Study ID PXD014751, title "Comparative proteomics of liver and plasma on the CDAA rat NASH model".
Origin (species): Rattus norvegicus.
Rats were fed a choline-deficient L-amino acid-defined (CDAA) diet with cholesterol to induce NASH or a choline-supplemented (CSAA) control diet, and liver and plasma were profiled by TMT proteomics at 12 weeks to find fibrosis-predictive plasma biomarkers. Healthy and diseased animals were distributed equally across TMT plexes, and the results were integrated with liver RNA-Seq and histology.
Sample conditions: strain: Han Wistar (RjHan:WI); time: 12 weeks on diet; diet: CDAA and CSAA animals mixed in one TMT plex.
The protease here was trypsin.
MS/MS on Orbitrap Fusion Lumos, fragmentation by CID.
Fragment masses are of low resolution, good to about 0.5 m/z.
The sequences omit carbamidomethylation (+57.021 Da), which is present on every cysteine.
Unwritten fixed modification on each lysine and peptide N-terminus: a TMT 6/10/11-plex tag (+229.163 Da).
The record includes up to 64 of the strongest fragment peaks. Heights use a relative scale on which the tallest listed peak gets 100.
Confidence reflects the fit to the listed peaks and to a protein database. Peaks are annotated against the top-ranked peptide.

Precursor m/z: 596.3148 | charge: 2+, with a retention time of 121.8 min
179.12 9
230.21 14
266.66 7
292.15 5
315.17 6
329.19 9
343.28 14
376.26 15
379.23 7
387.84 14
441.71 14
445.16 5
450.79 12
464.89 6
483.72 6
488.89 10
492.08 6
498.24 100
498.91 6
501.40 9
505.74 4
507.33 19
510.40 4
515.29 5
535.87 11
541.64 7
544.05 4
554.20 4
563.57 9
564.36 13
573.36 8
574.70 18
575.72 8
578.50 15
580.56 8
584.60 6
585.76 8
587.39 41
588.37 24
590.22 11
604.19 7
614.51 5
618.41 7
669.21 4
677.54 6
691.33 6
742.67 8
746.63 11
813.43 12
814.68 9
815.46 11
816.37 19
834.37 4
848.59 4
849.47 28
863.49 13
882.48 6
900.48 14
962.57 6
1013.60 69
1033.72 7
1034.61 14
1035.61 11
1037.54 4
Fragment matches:
179.12 y1
292.15 y2
379.23 y3
507.33 y4
604.19 y5
691.33 y6
863.49 y8
329.19 b1
501.40 b3
813.43 b6
900.48 b7
1013.60 b8
882.48 b7-H2O
587.39 precursor-H2O++
Top hit: VTASPQSLC 0.99
Modified residues: only the fixed ones | Chemical formula: C47[13C]4H87N12[15N]O17S | Monoisotopic mass: 1190.6168 Da | Mass error: -1.5 ppm | Matched intensity: 29% | Bond coverage: 7 of 8 | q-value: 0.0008 | Neutral mass: 1190.615 Da | Order not fixed by the main ion series: T2-A3